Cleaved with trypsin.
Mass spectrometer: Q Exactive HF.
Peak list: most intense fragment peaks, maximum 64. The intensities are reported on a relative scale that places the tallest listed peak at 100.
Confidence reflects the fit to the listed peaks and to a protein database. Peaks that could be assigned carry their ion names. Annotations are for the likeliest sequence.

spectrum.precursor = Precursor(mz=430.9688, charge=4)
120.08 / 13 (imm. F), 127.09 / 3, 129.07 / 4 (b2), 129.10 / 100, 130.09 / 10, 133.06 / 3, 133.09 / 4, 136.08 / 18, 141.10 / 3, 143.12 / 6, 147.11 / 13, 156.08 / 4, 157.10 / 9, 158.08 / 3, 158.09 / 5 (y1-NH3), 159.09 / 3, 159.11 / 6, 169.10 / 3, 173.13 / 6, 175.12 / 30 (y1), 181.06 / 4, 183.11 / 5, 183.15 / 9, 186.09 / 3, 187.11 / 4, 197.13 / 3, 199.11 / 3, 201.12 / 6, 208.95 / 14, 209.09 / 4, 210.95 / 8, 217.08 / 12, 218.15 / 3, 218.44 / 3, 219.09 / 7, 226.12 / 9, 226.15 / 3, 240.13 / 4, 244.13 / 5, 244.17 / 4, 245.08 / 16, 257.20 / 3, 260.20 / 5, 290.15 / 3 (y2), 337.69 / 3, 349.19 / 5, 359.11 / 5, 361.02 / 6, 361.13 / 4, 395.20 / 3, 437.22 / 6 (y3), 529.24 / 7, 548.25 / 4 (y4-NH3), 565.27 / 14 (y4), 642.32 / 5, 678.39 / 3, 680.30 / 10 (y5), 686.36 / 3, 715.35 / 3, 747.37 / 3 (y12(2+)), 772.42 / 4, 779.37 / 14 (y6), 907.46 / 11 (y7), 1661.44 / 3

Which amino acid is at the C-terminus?
Arginine, symbol R.

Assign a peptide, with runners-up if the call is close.
AGVDEVDKKVDQFDR
P(correct): 99%
Alternatives: none found